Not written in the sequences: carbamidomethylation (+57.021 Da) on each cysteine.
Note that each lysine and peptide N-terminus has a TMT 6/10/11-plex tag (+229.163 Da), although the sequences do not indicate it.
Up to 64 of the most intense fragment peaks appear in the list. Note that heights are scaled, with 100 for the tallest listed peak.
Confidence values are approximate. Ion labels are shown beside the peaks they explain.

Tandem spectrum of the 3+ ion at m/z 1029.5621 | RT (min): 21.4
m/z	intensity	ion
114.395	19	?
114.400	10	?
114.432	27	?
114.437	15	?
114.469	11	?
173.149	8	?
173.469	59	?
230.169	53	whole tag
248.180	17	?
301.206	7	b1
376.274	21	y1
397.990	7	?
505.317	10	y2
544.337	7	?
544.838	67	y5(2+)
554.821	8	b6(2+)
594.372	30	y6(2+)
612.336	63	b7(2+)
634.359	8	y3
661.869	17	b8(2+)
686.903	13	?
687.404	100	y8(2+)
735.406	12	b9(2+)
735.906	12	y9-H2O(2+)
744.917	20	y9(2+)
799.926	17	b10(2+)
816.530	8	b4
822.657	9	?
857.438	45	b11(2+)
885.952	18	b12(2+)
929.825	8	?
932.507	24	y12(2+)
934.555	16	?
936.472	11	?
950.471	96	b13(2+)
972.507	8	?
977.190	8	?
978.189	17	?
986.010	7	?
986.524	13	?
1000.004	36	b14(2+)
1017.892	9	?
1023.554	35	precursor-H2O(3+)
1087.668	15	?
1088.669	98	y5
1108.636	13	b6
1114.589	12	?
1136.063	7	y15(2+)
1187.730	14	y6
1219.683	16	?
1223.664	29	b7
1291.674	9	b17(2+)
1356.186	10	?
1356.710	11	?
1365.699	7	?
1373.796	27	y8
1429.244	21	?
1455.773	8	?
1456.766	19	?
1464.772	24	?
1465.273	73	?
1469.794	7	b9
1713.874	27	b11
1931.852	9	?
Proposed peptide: AASKYEDVFEDGEVPKEEK
ID confidence: very strong
Elemental formula: C127[13C]16H224N26[15N]4O44
Error: +0.4 ppm
Matched intensity: 64%
From protein: Pyruvate carboxylase (CTHT_0073000, G0SHQ5)
Residues: 6-24
Observed mass: 3085.664 Da

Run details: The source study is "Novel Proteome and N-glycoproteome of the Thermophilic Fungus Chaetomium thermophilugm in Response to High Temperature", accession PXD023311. Material from Thermochaetoides thermophila was analysed. Recorded for this sample: strain: CGMCC 3.17990; material: mycelium; medium: CCM medium; time: 3 days growth; temperature: 30, 50 and 55 °C mixed in one TMT set; fraction: 6. Cleavage enzyme: trypsin. Instrument: Q Exactive Plus, HCD.